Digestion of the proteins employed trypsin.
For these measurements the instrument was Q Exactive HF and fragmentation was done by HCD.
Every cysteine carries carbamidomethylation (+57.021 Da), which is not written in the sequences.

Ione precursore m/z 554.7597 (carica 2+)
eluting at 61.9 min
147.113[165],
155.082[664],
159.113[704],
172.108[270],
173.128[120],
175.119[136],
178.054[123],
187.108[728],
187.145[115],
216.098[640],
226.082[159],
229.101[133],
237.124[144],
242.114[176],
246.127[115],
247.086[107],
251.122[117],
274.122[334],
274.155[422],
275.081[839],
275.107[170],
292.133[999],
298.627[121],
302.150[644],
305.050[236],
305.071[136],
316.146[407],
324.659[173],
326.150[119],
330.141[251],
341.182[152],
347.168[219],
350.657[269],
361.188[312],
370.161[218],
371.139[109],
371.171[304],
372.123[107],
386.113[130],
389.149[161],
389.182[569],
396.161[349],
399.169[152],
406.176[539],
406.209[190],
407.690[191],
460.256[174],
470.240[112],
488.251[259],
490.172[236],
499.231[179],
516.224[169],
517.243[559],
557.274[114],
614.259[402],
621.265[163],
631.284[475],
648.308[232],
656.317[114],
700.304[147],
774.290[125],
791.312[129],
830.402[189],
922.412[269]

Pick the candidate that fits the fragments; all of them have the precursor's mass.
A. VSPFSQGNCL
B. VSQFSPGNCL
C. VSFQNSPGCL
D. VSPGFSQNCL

D = VSPGFSQNCL. Matched fragment ions of the b and y series: 4 for A, 4 for B, 3 for C and 7 for D.

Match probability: 99%
Assignments:
a2 159.113
b2 187.108
int(SPG) 242.114
y2-H2O 274.122
y2 292.133
int(PGF) 302.150
int(SQN) 330.141
b4 341.182
y3-NH3 389.149
int(SPGF) 389.182
y3 406.176
a5 460.256
b5-H2O 470.240
b5 488.251
int(SQNC) 490.172
y4-H2O 516.224
int(PGFSQ) 517.243
b6-H2O 557.274
y5 621.265
int(PGFSQN) 631.284
y8 922.412